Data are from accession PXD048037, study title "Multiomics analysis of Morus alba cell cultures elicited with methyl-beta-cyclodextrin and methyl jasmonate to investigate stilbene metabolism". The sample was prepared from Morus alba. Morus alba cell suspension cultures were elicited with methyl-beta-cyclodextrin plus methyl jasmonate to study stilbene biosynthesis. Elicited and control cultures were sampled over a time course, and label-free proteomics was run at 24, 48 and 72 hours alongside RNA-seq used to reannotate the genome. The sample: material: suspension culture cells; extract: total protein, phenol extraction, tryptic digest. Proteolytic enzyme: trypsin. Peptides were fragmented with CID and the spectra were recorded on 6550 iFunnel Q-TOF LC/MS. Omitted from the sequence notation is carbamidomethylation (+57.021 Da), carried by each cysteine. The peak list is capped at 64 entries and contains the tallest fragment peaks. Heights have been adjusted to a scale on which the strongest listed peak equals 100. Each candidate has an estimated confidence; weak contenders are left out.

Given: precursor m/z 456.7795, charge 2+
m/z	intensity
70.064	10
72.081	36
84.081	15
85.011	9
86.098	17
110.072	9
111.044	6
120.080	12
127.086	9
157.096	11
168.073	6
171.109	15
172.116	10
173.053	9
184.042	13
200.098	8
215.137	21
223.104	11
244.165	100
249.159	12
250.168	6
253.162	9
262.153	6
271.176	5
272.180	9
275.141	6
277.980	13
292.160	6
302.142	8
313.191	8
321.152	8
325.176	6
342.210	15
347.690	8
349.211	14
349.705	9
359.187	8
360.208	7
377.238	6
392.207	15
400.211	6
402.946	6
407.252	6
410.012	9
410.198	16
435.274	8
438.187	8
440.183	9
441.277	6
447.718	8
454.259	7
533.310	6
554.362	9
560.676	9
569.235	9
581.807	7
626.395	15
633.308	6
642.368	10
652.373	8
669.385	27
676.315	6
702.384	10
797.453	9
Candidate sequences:
#1 (+43.01)-VKAVIDPK	low, 60%
#2 VK(+43.01)AVIDPK	very low, 25%
#3 anything else	very low, 15%
Neutral mass: 911.544 Da
Peak annotations under the best match: 244.165 is y2, 72.081 is immonium V, 669.385 is b6, 86.098 is immonium L/I, 84.081 is immonium K-NH3, 342.210 is b3, 642.368 is y6, 70.064 is immonium P, 554.362 is b5, 253.162 is b2-H2O, 359.187 is y3, 454.259 is y4-H2O, 441.277 is b4, 271.176 is b2